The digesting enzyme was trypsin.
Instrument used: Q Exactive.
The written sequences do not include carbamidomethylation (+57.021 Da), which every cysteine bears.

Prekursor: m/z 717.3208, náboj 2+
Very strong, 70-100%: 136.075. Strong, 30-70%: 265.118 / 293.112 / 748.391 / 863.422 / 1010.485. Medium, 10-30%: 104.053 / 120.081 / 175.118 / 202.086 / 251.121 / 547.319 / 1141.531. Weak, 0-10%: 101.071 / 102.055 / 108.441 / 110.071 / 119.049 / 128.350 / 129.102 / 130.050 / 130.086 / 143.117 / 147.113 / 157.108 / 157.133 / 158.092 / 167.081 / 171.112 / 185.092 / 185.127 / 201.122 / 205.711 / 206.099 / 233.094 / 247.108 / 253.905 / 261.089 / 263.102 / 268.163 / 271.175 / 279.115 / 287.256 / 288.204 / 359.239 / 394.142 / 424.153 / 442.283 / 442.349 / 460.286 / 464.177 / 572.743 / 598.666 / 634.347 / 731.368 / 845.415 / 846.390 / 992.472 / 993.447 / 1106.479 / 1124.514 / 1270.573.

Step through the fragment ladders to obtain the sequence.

The precursor ion at m/z 717.3208 carries charge 2+, so its neutral mass is 1432.627 Da.

Start at 19.018 (water plus a proton) and follow the y series from the C-terminus:
y1 175.118: +156.100 = R
y2 288.204: +113.086 = L/I
y3 359.239: +71.035 = A
y4 460.286: +101.047 = T
y5 547.319: +87.033 = S
y6 634.347: +87.028 = S
y7 748.391: +114.044 = N
y8 863.422: +115.031 = D
y9 1010.485: +147.063 = F
y10 1141.531: +131.046 = M
y11 1270.573: +129.042 = E
Last y ion to whole peptide (MH+): 163.06 = Y

The b series goes from the N-terminus, and its starting value is a proton (1.007):
b2 293.112: +292.105 = maybe E + Y; order not shown
b3 424.153: +131.041 = M

The matched peptide reads YEMFDNSSTAIR and has a calculated mass of 1432.629 Da. The steps do not tell L from I, so the letters chosen there are not shown by the ladders.

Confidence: almost certain, 99%
Fragment annotation:
ion	m/z
Imm-E	102.055
Imm-M	104.053
Imm-F	120.081
Imm-Y	136.075
y1-H2O	157.108
int(AI-CO)	157.133
y1-NH3	158.092
y1	175.118
int(AI)	185.127
int(EM-CO)	233.094
int(MF-CO)	251.121
int(EM)	261.089
int(FD)	263.102
a2	265.118
y2-NH3	271.175
int(MF)	279.115
y2	288.204
b2	293.112
y3	359.239
int(MFD)	394.142
b3	424.153
y4-H2O	442.283
y4	460.286
int(FDNS)	464.177
y5	547.319
y6	634.347
y7-NH3	731.368
y7	748.391
y8-H2O	845.415
y8-NH3	846.390
y8	863.422
y9-H2O	992.472
y9-NH3	993.447
y9	1010.485
y10-NH3	1124.514
y10	1141.531
y11	1270.573